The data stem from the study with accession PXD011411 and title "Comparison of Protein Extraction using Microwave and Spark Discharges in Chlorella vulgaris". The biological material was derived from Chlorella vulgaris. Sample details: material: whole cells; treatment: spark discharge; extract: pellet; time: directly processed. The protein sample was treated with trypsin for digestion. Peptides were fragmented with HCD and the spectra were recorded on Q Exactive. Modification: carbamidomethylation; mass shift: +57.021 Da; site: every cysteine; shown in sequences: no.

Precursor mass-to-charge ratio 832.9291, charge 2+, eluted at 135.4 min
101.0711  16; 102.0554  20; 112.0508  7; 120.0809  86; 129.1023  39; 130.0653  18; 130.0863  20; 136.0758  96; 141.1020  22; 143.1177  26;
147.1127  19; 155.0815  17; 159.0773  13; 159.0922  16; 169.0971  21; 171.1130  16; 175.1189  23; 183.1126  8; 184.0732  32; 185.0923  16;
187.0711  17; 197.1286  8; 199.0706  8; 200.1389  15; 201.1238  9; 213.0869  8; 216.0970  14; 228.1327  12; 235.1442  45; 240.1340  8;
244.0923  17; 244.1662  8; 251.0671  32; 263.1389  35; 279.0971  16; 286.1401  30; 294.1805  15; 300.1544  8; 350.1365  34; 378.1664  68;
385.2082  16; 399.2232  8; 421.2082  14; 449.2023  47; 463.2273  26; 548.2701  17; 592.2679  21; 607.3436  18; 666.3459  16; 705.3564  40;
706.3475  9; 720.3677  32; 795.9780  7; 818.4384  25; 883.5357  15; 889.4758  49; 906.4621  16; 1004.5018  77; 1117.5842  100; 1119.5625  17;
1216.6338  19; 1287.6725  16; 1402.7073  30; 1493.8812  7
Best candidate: VYDAVLDALLENSSR
Confidence: very strong
Monoisotopic mass: 1663.8417 Da
Error: +1.2 ppm
Bond coverage: 11 of 14
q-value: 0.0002
From protein: NAD(P)-binding domain-containing protein (D9Q98_000565, A0A9D4TYC5)
Position in protein: 168-182
Protein's organism: Chlorella vulgaris
Residues whose order the peaks leave open: V1-Y2, N12-S14
Peak labels: 175.1189 y1, 463.2273 y4, 592.2679 y5, 705.3564 y6, 818.4384 y7, 889.4758 y8, 1004.5018 y9, 1117.5842 y10, 1287.6725 y12, 1402.7073 y13, 263.1389 b2, 378.1664 b3, 449.2023 b4, 548.2701 b5, 235.1442 a2, 421.2082 a4, 143.1177 int. AV-CO, 159.0773 int. DA-CO, 171.1130 int. AV, 187.0711 int. DA, 216.0970 int. EN-CO, 244.0923 int. EN, 279.0971 int. YD, 286.1401 int. DAV, 300.1544 int. LDA, 350.1365 int. YDA, 399.2232 int. DAVL, 102.0554 imm E, 136.0758 imm Y